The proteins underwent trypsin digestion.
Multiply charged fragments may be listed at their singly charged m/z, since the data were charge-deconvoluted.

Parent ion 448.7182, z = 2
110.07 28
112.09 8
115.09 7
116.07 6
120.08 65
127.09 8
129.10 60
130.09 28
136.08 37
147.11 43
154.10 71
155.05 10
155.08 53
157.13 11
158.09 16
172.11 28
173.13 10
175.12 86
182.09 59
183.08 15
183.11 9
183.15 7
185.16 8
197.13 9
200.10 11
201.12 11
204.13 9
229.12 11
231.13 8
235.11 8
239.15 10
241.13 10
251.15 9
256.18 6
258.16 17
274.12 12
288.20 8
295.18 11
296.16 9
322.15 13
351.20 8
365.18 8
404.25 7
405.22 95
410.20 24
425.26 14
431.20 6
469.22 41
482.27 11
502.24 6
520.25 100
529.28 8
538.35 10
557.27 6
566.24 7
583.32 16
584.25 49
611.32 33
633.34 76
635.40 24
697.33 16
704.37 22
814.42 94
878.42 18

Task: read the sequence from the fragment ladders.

Precursor m/z = 448.7182, charge = 2+, neutral mass = 895.422 Da.

y ions: C-terminus first, starting mass water plus a proton (19.018):
y1 175.12: +156.10 = R
y2 322.15: +147.03 = M(+15.99)
y3 469.22: +147.07 = F
y4 584.25: +115.03 = D
y5 697.33: +113.08 = L/I
Gap between the last y ion and the whole peptide (MH+): 199.10 = maybe A + Q; order not shown

Partial sequence: [199.10 Da]LDFM[Oxidation]R. Read L as L or I.

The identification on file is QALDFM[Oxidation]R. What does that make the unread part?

- QA: calculated 199.096, observed 199.10
The whole peptide comes to 895.422 Da, against 895.422 measured.

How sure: secure
Assigned peaks: {"112.09": "R-NH3 immonium", "120.08": "F immonium", "158.09": "y1-NH3", "172.11": "a2", "175.12": "y1", "182.09": "b2-H2O", "183.08": "b2-NH3", "200.10": "b2", "258.16": "y2-CH4SO", "295.18": "b3-H2O", "296.16": "b3-NH3", "322.15": "y2", "405.22": "y3-CH4SO", "410.20": "b4-H2O", "469.22": "y3", "520.25": "y4-CH4SO", "557.27": "b5-H2O", "566.24": "y4-H2O", "584.25": "y4", "633.34": "y5-CH4SO", "697.33": "y5", "704.37": "y6-CH4SO"}